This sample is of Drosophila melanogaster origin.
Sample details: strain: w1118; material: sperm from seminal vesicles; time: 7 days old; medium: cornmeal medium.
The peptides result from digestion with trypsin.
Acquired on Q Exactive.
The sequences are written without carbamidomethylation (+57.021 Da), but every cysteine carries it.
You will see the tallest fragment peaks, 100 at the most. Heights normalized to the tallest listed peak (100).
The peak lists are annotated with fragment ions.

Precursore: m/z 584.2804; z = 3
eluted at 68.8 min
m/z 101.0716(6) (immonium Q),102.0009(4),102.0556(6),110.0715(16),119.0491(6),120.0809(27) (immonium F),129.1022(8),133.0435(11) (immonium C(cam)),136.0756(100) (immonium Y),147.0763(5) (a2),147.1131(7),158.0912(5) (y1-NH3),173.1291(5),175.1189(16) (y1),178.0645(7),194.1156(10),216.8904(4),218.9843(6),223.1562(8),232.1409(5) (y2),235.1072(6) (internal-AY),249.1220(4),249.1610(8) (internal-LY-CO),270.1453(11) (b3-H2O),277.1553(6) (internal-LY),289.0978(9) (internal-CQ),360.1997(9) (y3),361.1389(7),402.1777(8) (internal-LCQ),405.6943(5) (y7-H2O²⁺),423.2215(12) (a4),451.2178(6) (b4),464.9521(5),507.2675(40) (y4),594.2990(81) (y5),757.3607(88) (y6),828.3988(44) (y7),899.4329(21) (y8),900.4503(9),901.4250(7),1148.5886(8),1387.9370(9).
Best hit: SSLYLCQAAYSFQGR [near certain, 99%]
Molecular formula: C77H115N21O24S
Monoisotopic mass: 1749.8145 Da
Precursor mass error: +2.8 ppm
Intensity explained: 79%
Bonds covered: 9 of 14
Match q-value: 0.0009
Precursor neutral mass: 1749.819 Da
Residues the ladder does not order: S1-Y4, L5-Q7